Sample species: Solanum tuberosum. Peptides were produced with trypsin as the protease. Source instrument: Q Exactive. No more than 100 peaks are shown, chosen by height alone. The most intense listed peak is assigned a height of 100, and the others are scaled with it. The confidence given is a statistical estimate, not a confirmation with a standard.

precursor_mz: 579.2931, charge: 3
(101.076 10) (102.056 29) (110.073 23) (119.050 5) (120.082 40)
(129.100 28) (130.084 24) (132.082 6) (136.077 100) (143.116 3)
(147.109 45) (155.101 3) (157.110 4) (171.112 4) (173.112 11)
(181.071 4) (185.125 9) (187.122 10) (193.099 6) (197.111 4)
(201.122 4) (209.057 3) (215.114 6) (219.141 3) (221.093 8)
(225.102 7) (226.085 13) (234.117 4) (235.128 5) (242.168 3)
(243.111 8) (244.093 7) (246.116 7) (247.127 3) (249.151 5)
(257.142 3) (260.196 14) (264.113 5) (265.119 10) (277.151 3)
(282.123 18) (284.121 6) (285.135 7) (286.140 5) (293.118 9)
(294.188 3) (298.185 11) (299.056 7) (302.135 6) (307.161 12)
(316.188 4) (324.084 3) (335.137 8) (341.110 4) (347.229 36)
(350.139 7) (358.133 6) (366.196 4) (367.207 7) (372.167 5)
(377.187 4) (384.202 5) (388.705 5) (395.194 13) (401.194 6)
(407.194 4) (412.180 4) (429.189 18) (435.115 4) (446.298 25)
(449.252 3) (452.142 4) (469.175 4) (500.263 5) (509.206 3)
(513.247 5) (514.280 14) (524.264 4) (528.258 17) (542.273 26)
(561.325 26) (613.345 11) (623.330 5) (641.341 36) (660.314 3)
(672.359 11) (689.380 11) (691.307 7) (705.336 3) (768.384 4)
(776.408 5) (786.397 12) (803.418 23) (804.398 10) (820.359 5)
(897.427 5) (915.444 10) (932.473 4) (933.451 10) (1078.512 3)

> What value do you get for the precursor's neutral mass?
The value is 1734.857 Da, the product of (m/z − 1.00728) and 3.

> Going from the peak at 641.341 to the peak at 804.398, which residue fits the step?
Here the gap is 163.057, a match for tyrosine (Y) with its residue mass of 163.063.

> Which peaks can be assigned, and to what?
ion	m/z
y2 +IK	260.196
y3 +S	347.229
y4 +V	446.298
y5 +D	561.325
y6 +Q	689.380
y7 +N	803.418
y8 +E	932.473
b2 +LG	171.112
b5 +SHF	542.273
b6 +V	641.341
b7 +Y	804.398
b8 +E	933.451
y1-NH3	130.084
y6-NH3	672.359
y9-NH3	1078.512
b4-H2O	377.187
b5-H2O	524.264
b6-H2O	623.330
b7-H2O	786.397
b8-H2O	915.444
a2	143.116
a5	514.280
a6	613.345
a7	776.408
int. SI	201.122
int. EN	244.093
int. HF-CO	257.142
int. HF	285.135
int. DVS	302.135
int. NQD	358.133
int. SHF	372.167
int. HFV	384.202
int. GSHF	429.189
Imm-E	102.056
Imm-H	110.073
Imm-F	120.082
Imm-Y	136.077

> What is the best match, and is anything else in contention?
LGSHFVYENQDVSIK (0.99)